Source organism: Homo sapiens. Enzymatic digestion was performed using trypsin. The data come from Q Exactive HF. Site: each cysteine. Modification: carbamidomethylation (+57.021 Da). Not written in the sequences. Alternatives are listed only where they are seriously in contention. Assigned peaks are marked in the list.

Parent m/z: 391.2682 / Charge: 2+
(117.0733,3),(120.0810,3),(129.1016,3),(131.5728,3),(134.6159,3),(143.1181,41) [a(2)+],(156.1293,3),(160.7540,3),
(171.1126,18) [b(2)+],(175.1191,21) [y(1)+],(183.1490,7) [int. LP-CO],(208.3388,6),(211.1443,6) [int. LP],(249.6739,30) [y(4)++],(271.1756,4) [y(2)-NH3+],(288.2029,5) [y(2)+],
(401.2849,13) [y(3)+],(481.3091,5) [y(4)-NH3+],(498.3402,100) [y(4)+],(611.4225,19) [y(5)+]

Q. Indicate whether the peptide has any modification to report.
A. No, there is none to report.

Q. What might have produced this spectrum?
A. GLLPLLR (very strong, 99%)

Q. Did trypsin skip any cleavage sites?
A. None present.

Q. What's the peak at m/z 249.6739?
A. m/z 249.6739: y(4)++, the last 4 residues (PLLR), charge 2+.

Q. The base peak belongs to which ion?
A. Ion: y(4)+. m/z: 498.3402. Corresponds to the last 4 residues (PLLR), charge 1+.